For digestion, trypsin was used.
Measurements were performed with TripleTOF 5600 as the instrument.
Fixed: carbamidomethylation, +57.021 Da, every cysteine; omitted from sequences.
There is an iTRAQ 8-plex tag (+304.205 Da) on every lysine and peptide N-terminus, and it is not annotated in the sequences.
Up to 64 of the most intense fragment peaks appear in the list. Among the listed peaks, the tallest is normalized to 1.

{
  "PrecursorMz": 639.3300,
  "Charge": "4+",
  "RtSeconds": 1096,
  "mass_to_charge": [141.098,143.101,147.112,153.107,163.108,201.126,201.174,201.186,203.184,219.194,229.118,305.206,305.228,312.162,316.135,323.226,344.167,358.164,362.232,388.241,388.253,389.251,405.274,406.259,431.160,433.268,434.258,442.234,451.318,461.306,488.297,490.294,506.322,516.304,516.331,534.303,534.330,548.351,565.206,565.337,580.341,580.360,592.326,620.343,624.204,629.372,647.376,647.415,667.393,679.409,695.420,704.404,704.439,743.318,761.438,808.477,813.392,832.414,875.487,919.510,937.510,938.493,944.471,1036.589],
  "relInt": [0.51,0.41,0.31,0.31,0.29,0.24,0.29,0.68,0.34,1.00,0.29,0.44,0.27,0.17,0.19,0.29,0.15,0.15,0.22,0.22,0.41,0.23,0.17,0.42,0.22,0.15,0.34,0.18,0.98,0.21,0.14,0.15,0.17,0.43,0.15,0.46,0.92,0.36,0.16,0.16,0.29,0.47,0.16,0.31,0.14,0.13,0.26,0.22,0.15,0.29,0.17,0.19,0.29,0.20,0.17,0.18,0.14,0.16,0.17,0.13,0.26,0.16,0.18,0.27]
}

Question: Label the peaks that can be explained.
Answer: 406.26 (b1+); 451.32 (y1+); 506.32 (a2+); 516.30 (b2-H2O+); 580.36 (y2+); 647.42 (b3+); 761.44 (b5+); 808.48 (y4+); 875.49 (b7+); 919.51 (y5-H2O+); 937.51 (y5+); 1036.59 (y6+)

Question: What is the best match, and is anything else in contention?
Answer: TQLGGGGSNDNNVVEEVEK [99%]